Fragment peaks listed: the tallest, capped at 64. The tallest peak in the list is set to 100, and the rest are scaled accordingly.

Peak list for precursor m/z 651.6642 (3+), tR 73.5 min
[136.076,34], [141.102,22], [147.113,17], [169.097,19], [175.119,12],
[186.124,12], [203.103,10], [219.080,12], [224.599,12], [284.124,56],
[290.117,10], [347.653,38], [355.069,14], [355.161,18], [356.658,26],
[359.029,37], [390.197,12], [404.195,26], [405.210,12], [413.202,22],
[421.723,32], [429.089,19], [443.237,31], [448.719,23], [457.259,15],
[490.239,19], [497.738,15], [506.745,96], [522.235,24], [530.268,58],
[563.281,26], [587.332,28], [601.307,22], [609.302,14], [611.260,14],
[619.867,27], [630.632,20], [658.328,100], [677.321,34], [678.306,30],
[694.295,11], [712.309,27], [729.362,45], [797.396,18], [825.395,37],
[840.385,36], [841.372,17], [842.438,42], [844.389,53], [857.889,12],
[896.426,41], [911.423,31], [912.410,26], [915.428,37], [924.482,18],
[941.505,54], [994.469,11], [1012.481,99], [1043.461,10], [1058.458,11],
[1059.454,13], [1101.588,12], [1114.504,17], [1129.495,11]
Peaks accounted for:
- y1, 175.119
- y5, 443.237
- y6, 530.268
- y7, 601.307
- y8, 658.328
- y9, 729.362
- y10, 844.389
- y11, 915.428
- y12, 1012.481
- y12++, 506.745
- b8, 842.438
- b8++, 421.723
- b9, 941.505
- y12-H2O, 994.469
- y12-H2O++, 497.738
- b9-NH3, 924.482
- int PA-CO, 141.102
- int PA, 169.097
- int GK, 186.124
- int PAD, 284.124
- int PADA, 355.161
First choice: VGKLNTNDVPADAGASGGGPR, probability 0.99
Modified residues: none
Chemical formula: C80H133N27O30
Monoisotopic mass: 1951.9712 Da
Precursor mass error: -0.2 ppm
Explained intensity: 49%
Backbone bonds with an ion: 10 of 20
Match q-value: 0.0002
Precursor neutral mass: 1951.971 Da
Residues whose order the peaks leave open: V1-D8, G17-P20
Probably co-isolated: RSGM[Oxidation]YTIAM[Oxidation]AYNGTGSNK/3 at m/z 651.96, with y1 147.113, y4 405.210, y6 563.281, b5 611.260, y7 677.321, b6 712.309, b7 825.395, y8 840.385, b8 896.426, y9 911.423, b9 1043.461, y10 1058.458, b10 1114.504, y11 1129.495

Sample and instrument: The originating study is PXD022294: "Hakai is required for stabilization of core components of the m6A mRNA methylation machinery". The sample was obtained from Drosophila melanogaster. Conditions of this sample: strain: S2R+; material: cells; genotype: control knockdown (lacZ dsRNA). Protein cleavage by trypsin. For these measurements the instrument was Q Exactive Plus and fragmentation was done by HCD.